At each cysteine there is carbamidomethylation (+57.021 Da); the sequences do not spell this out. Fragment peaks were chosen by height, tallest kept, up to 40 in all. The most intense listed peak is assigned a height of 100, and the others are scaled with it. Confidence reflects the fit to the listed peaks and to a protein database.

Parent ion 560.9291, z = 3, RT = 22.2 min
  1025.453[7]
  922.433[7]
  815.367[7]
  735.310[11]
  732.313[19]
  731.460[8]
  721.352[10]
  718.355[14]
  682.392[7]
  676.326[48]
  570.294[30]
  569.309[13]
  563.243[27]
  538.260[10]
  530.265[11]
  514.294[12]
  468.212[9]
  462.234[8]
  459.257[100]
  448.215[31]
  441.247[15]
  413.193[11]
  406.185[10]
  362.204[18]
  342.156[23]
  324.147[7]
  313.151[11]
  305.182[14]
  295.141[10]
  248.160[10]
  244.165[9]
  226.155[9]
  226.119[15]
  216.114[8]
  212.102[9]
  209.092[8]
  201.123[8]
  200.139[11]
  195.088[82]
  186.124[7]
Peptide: GHFAKDCFMQPGGTK - almost certain
Formula: C73H109N21O21S2 | Precursor error: +6.3 ppm | Share of listed intensity explained: 58% | Bonds covered: 9 of 14 | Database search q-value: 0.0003 | Order not fixed by the main ion series: G1-H2, K5-D6, C7-F8, M9-Q10, T14-K15
Peaks accounted for: y2 +TK (248.160) | y3 +G (305.182) | y4 +G (362.204) | y5 +P (459.257) | y7 +MQ (718.355) | y9 +CF (1025.453) | b2 +GH (195.088) | b3 +F (342.156) | b4 +A (413.193) | y5-H2O (441.247) | y6-H2O (569.309) | y6-NH3 (570.294) | b3-H2O (324.147) | internal AK (200.139) | internal PGG (212.102) | internal QP (226.119) | internal PGGT (313.151) | internal FAKD (462.234)

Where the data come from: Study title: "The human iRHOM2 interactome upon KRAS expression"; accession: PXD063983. Sample species: Homo sapiens. The sample: material: cells (anti-HA immunoprecipitate); genotype: empty vector; treatment: KRAS G12V expression; medium: DMEM high glucose with 10% FBS; extract: anti-HA pull-down, on-bead tryptic digest. Protease used: trypsin. The spectra come from Q Exactive, and fragmentation was by HCD.